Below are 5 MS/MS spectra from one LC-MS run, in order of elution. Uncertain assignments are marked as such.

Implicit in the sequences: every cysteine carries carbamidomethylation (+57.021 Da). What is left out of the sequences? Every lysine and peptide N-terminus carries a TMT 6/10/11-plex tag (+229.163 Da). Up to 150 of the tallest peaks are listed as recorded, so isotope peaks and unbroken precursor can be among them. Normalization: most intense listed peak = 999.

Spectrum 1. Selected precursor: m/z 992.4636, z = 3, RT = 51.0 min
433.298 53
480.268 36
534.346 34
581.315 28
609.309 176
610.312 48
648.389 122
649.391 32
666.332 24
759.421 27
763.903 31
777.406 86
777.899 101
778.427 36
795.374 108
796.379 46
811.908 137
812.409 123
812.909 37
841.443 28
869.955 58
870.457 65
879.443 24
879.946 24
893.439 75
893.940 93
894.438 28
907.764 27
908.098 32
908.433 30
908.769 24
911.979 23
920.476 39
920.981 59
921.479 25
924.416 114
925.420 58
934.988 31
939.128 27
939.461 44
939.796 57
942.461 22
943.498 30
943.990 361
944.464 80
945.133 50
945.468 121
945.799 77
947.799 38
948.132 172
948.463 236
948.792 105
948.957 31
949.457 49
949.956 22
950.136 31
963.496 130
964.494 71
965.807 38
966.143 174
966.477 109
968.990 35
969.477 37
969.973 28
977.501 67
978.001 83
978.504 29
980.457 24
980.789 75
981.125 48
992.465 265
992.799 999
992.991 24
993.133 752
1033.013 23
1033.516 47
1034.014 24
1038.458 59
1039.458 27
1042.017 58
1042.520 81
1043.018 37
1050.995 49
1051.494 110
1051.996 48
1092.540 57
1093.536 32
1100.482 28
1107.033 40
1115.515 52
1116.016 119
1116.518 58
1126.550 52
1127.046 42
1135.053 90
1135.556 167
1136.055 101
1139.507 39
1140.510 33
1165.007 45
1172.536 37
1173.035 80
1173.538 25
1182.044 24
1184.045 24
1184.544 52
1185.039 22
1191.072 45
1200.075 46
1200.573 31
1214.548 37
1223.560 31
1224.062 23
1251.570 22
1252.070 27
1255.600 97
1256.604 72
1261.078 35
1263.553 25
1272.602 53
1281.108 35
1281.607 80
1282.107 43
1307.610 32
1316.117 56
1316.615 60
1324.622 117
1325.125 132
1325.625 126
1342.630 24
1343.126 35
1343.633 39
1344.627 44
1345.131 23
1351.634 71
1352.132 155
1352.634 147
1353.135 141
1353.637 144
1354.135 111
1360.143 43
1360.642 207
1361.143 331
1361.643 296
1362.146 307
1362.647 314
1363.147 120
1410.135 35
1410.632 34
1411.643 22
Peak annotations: 433.298 is y2 | 480.268 is b2 | 534.346 is y3 | 581.315 is a3 | 609.309 is b3 | 610.312 is b3 13C | 648.389 is y4 | 649.391 is y4 13C | 666.332 is b4 | 759.421 is y5-H2O | 795.374 is b5 | 796.379 is b5 13C | 811.908 is b11-H3PO4^2 | 812.409 is b11-H3PO4^2 13C | 812.909 is b11-H3PO4^2 13C2 | 841.443 is y11-H3PO4^2 | 869.955 is y12-H3PO4^2 | 870.457 is y12-H3PO4^2 13C | 893.439 is b12-H3PO4^2 | 893.940 is b12-H3PO4^2 13C | 894.438 is b12-H3PO4^2 13C2 | 920.476 is y13-H3PO4^2 | 920.981 is y13-H3PO4^2 13C | 921.479 is y13-H3PO4^2 13C2 | 924.416 is b6 | 925.420 is b6 13C | 963.496 is y7 | 964.494 is y7 13C | 969.477 is y13^2 | 969.973 is y13^2 13C | 977.501 is y14-H3PO4^2 | 978.001 is y14-H3PO4^2 13C | 978.504 is y14-H3PO4^2 13C2 | 992.465 is precursor^3 | 1038.458 is b7 | 1039.458 is b7 13C | 1042.017 is y15-H3PO4^2 | 1042.520 is y15-H3PO4^2 13C | 1043.018 is y15-H3PO4^2 13C2 | 1050.995 is b15-H3PO4^2 | 1051.494 is b15-H3PO4^2 13C | 1051.996 is b15-H3PO4^2 13C2 | 1092.540 is y8 | 1093.536 is y8 13C | 1115.515 is b16-H3PO4^2 | 1116.016 is b16-H3PO4^2 13C | 1116.518 is b16-H3PO4^2 13C2 | 1135.053 is y17-H3PO4^2 | 1135.556 is y17-H3PO4^2 13C | 1136.055 is y17-H3PO4^2 13C2 | 1139.507 is b8 | 1140.510 is b8 13C | 1172.536 is b17-H3PO4^2 | 1173.035 is b17-H3PO4^2 13C | 1173.538 is b17-H3PO4^2 13C2 | 1184.045 is y17^2 | 1184.544 is y17^2 13C | 1185.039 is y17^2 13C2 | 1251.570 is b19-H3PO4^2 | 1252.070 is b19-H3PO4^2 13C | 1255.600 is y9 | 1256.604 is y9 13C | 1281.108 is y19-H3PO4^2 | 1281.607 is y19-H3PO4^2 13C | 1282.107 is y19-H3PO4^2 13C2 | 1324.622 is y10-H3PO4 | 1325.625 is y10-H3PO4 13C
Best match: SYEGEENTGKS(+79.97)YEGEENTGK
Match confidence: 99%
Alternative assignments: none in contention
Calculated mass: 2974.3690 Da; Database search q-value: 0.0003; Residues whose order the peaks leave open: S1-Y2, G9-S11, G14-E16, G19-K20

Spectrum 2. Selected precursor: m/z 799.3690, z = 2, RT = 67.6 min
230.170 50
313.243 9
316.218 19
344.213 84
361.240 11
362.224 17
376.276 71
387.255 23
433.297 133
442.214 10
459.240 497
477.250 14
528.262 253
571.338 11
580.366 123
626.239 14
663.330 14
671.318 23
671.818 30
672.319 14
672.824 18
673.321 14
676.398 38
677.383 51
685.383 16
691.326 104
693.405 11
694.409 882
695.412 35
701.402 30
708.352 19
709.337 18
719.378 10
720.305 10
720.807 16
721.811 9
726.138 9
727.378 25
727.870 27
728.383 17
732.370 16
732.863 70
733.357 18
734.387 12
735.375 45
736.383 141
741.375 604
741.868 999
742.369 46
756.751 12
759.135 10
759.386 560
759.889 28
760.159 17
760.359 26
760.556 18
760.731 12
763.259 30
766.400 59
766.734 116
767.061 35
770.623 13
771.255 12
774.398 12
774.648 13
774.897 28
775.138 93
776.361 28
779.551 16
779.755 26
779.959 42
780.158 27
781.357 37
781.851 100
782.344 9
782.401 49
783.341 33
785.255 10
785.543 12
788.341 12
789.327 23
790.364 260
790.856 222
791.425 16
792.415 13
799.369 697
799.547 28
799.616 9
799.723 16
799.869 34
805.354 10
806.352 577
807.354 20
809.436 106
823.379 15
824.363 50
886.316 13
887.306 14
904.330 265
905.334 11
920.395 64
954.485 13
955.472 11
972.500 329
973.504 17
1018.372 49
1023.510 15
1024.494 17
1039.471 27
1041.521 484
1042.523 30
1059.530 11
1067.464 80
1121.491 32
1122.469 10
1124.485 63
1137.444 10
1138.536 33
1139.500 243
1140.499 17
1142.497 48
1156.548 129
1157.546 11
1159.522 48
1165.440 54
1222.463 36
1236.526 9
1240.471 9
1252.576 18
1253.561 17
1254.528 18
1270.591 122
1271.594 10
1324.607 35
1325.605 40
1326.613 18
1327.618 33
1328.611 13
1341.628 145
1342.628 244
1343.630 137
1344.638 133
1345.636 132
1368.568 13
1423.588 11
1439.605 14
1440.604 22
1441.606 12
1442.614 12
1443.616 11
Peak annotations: 230.170 is cleaved tag | 316.218 is a1 | 344.213 is b1 | 376.276 is y1 | 433.297 is y2 | 442.214 is b2-NH3 | 459.240 is b2 | 528.262 is b3-H3PO4 | 580.366 is y3 | 626.239 is b3 | 676.398 is y4-H2O | 677.383 is y4-NH3 | 691.326 is b4-H3PO4 | 694.409 is y4 | 695.412 is y4 13C | 790.364 is precursor-H2O^2 | 790.856 is precursor-NH3^2 | 791.425 is y5-H2O | 792.415 is y5-NH3 | 799.369 is precursor^2 | 806.352 is b5-H3PO4 | 807.354 is b5-H3PO4 13C | 809.436 is y5 | 886.316 is b5-H2O | 887.306 is b5-NH3 | 904.330 is b5 | 905.334 is b5 13C | 920.395 is b6-H3PO4 | 954.485 is y6-H2O | 955.472 is y6-NH3 | 972.500 is y6 | 973.504 is y6 13C | 1018.372 is b6 | 1041.521 is y7-H3PO4 | 1042.523 is y7-H3PO4 13C | 1067.464 is b7-H3PO4 | 1121.491 is y7-H2O | 1122.469 is y7-NH3 | 1124.485 is b8-H3PO4 | 1137.444 is a7 | 1139.500 is y7 | 1140.499 is y7 13C | 1156.548 is y8-H3PO4 | 1157.546 is y8-H3PO4 13C | 1165.440 is b7 | 1222.463 is b8 | 1236.526 is y8-H2O | 1254.528 is y8
Best match: NDS(+79.97)YDNFGK
Match confidence: 99%
Alternative assignments: none in contention
Calculated mass: 1596.7227 Da; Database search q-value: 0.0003; Residues whose order the peaks leave open: none

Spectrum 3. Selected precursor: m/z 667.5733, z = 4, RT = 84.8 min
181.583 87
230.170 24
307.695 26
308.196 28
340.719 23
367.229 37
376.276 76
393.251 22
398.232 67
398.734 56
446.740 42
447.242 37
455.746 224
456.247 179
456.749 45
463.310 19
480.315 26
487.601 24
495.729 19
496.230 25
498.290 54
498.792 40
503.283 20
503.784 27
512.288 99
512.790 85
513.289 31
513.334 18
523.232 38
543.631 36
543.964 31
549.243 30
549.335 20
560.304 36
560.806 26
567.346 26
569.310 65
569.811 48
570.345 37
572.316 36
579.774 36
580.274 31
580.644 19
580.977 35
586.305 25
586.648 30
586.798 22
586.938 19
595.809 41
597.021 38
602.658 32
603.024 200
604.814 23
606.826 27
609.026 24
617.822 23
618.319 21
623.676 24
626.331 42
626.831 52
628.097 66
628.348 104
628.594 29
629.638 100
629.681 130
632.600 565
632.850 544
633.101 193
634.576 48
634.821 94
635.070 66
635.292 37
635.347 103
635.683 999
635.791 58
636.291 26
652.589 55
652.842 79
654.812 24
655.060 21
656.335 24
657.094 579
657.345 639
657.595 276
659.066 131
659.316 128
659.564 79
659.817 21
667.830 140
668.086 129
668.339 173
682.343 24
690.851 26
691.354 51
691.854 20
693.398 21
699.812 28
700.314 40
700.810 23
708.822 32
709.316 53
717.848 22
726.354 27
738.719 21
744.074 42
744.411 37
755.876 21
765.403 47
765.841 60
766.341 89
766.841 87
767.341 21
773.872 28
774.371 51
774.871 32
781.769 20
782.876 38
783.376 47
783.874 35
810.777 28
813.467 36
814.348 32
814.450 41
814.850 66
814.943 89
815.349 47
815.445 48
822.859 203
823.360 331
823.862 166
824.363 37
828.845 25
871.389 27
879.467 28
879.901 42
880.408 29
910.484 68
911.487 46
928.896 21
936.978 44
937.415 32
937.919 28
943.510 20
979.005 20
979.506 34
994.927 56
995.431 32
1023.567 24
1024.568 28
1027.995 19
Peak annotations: 230.170 is cleaved tag | 340.719 is b4^2 | 367.229 is b1 | 376.276 is y1 | 398.232 is b5^2 | 398.734 is b5^2 13C | 446.740 is b6-H2O^2 | 447.242 is b6-H2O^2 13C | 455.746 is b6^2 | 456.247 is b6^2 13C | 456.749 is b6^2 13C2 | 480.315 is b2 | 503.283 is b7-H2O^2 | 512.288 is b7^2 | 512.790 is b7^2 13C | 513.289 is b7^2 13C2 | 523.232 is y6^2 | 549.335 is b3-H2O | 560.304 is b8-H2O^2 | 560.806 is b8-H2O^2 13C | 567.346 is b3 | 569.310 is b8^2 | 569.811 is b8^2 13C | 579.774 is y7^2 | 580.274 is y7^2 13C | 617.822 is b9-NH3^2 | 618.319 is b9-NH3^2 13C | 626.331 is b9^2 | 626.831 is b9^2 13C | 635.292 is y8-H2O^2 | 682.343 is b10-NH3^2 | 690.851 is b10^2 | 699.812 is y9-H2O^2 | 700.314 is y9-H2O^2 13C | 700.810 is y9-H2O^2 13C2 | 708.822 is y9^2 | 765.841 is y10^2 | 766.341 is y10^2 13C | 766.841 is y10^2 13C2 | 767.341 is y10^2 13C3 | 773.872 is y11-H3PO4^2 | 774.371 is y11-H3PO4^2 13C | 774.871 is y11-H3PO4^2 13C2 | 814.348 is y11-NH3^2 | 822.859 is y11^2 | 823.360 is y11^2 13C | 823.862 is y11^2 13C2 | 824.363 is y11^2 13C3 | 910.484 is b6 | 911.487 is b6 13C | 1023.567 is b7 | 1024.568 is b7 13C
Best match: HISLDDINNEEIYDSHS(+79.97)K
Match confidence: 35%
Alternative assignments: HISLDDINNEEIYDS(+79.97)HSK [35%]; HISLDDINNEEIY(+79.97)DSHSK [25%]
The doubt is over which residue is modified.

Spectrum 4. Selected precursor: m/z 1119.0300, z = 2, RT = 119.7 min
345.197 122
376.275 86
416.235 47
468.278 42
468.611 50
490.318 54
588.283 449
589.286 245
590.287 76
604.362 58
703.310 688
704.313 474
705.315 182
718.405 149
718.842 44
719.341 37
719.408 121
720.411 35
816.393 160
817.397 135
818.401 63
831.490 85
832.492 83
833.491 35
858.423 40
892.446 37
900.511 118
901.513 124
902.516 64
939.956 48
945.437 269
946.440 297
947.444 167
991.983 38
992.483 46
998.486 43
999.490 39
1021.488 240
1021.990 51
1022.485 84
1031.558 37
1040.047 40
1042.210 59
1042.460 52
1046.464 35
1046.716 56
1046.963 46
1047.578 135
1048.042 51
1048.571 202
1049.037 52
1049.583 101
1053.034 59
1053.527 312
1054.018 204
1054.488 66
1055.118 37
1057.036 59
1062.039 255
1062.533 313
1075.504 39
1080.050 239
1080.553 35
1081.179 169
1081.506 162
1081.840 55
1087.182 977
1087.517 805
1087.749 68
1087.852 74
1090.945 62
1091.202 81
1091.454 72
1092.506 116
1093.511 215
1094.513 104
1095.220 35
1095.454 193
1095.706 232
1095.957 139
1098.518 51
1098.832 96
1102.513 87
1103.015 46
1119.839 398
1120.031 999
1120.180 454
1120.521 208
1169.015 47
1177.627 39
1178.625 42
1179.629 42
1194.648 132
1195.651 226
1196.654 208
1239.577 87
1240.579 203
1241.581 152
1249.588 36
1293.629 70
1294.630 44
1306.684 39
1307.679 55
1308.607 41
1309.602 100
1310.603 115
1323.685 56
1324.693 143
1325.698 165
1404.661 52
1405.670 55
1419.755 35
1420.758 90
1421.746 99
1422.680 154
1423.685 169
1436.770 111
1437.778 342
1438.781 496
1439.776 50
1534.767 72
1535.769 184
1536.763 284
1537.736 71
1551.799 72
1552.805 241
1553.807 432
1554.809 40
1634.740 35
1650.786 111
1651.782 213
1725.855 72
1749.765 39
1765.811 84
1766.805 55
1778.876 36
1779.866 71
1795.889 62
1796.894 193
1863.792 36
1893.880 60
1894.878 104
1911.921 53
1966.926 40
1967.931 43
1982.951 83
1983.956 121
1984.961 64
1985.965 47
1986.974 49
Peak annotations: 345.197 is b1 | 376.275 is y1 | 416.235 is b2 | 490.318 is y2 | 588.283 is b4 | 589.286 is b4 13C | 590.287 is b4 13C2 | 604.362 is y3 | 703.310 is b5 | 704.313 is b5 13C | 705.315 is b5 13C2 | 718.405 is y4 | 719.408 is y4 13C | 720.411 is y4 13C2 | 816.393 is b6 | 817.397 is b6 13C | 818.401 is b6 13C2 | 831.490 is y5 | 832.492 is y5 13C | 833.491 is y5 13C2 | 900.511 is y6-H3PO4 | 901.513 is y6-H3PO4 13C | 902.516 is y6-H3PO4 13C2 | 945.437 is b7 | 946.440 is b7 13C | 947.444 is b7 13C2 | 998.486 is y6 | 999.490 is y6 13C | 1047.578 is y7-H3PO4 | 1092.506 is b8 | 1194.648 is y8-H3PO4 | 1239.577 is b9 | 1323.685 is y9-H3PO4 | 1436.770 is y10-H3PO4 | 1551.799 is y11-H3PO4
Best match: DAGDDIEFFS(+79.97)INNNK
Match confidence: 99%
Alternative assignments: none in contention
Calculated mass: 2236.0455 Da; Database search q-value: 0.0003; Residues whose order the peaks leave open: G3-D4

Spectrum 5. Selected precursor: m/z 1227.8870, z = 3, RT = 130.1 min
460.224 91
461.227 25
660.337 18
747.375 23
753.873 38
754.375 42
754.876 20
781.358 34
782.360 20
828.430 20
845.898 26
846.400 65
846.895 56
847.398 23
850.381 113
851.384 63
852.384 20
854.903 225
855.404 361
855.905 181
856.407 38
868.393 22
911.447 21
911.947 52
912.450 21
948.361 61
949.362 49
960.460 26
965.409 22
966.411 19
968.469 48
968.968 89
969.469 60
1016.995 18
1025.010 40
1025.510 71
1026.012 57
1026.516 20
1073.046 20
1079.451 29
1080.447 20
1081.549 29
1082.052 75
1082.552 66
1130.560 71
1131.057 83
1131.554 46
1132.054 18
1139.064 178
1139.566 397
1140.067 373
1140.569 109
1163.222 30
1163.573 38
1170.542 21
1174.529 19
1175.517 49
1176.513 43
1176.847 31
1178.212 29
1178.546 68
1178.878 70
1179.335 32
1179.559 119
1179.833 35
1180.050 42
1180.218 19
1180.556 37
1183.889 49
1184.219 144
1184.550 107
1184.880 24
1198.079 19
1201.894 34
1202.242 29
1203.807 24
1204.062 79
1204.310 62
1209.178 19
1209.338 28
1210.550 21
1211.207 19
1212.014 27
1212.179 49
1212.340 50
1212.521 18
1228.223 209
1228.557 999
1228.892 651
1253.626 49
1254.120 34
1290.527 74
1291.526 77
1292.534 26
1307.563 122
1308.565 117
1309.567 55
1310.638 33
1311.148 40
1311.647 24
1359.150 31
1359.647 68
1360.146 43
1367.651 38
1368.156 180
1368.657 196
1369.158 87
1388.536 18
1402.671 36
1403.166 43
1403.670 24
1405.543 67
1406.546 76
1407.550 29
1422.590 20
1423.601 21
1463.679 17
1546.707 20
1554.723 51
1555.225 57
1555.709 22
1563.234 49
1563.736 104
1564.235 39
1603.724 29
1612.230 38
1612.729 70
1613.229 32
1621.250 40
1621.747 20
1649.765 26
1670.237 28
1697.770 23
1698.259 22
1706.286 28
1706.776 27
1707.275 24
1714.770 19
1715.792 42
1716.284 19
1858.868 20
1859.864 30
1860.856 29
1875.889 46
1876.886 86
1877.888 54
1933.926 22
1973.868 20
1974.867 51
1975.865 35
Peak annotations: 460.224 is b2 | 461.227 is b2 13C | 660.337 is b4 | 747.375 is b5 | 753.873 is b11^2 | 754.375 is b11^2 13C | 754.876 is b11^2 13C2 | 781.358 is y6 | 782.360 is y6 13C | 828.430 is b6-H2O | 845.898 is b13-H2O^2 | 846.400 is b13-NH3^2 | 846.895 is b13-NH3^2 13C | 847.398 is b13-NH3^2 13C2 | 850.381 is y7-H3PO4 | 851.384 is y7-H3PO4 13C | 852.384 is y7-H3PO4 13C2 | 854.903 is b13^2 | 855.404 is b13^2 13C | 855.905 is b13^2 13C2 | 856.407 is b13^2 13C3 | 911.447 is b14^2 | 948.361 is y7 | 949.362 is y7 13C | 965.409 is y8-H3PO4 | 966.411 is y8-H3PO4 13C | 968.469 is b15^2 | 968.968 is b15^2 13C | 969.469 is b15^2 13C2 | 1025.010 is b16^2 | 1025.510 is b16^2 13C | 1026.012 is b16^2 13C2 | 1026.516 is b16^2 13C3 | 1073.046 is b17-NH3^2 | 1079.451 is y9-H3PO4 | 1080.447 is y9-H3PO4 13C | 1081.549 is b17^2 | 1130.560 is b18-NH3^2 | 1131.057 is b18-NH3^2 13C | 1131.554 is b18-NH3^2 13C2 | 1132.054 is b18-NH3^2 13C3 | 1139.064 is b18^2 | 1139.566 is b18^2 13C | 1140.067 is b18^2 13C2 | 1140.569 is b18^2 13C3 | 1290.527 is y10 | 1291.526 is y10 13C | 1292.534 is y10 13C2 | 1307.563 is y11-H3PO4 | 1308.565 is y11-H3PO4 13C | 1309.567 is y11-H3PO4 13C2 | 1359.150 is b22-NH3^2 | 1359.647 is b22-NH3^2 13C | 1360.146 is b22-NH3^2 13C2 | 1367.651 is b22^2 | 1405.543 is y11 | 1406.546 is y11 13C | 1407.550 is y11 13C2 | 1422.590 is y12-H3PO4 | 1423.601 is y12-H3PO4 13C | 1875.889 is y16-H3PO4 | 1876.886 is y16-H3PO4 13C | 1877.888 is y16-H3PO4 13C2 | 1973.868 is y16
Best match: DDSLSVFNRNESDLNLLDDINDS(+79.97)NTYNNR
Match confidence: 98%
Alternative assignments: none in contention
Calculated mass: 3680.6431 Da; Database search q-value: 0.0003; Residues whose order the peaks leave open: D1-D2, S3-L4, V6-E11, S12-D13, I20-D22, N24-R29

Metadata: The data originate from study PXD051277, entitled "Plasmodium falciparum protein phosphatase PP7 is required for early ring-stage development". The material is from Plasmodium falciparum 3D7. Saponin-lysed schizont pellets, urea lysis, LysC/trypsin digestion, TMT10plex labelling and pooling, SMOAC (TiO2 then Fe-NTA) phosphopeptide enrichment, basic reversed-phase fractionation; Orbitrap Eclipse with HCD MS2 or SPS-MS3 acquisition. Experimental condition: strain: 3D7 DiCre PP7-HA:loxP; material: schizonts (saponin-lysed parasite pellet); medium: RPMI 1640 with Albumax II in human erythrocytes; extract: SMOAC phosphopeptide enrichment, basic reversed-phase fractionation; tmt channels: vehicle (DMSO) vs rapamycin-induced PP7 disruption, 5 each; fraction: fraction 4. Proteins were proteolysed with trypsin. For these measurements the instrument was Orbitrap Eclipse and fragmentation was done by CID.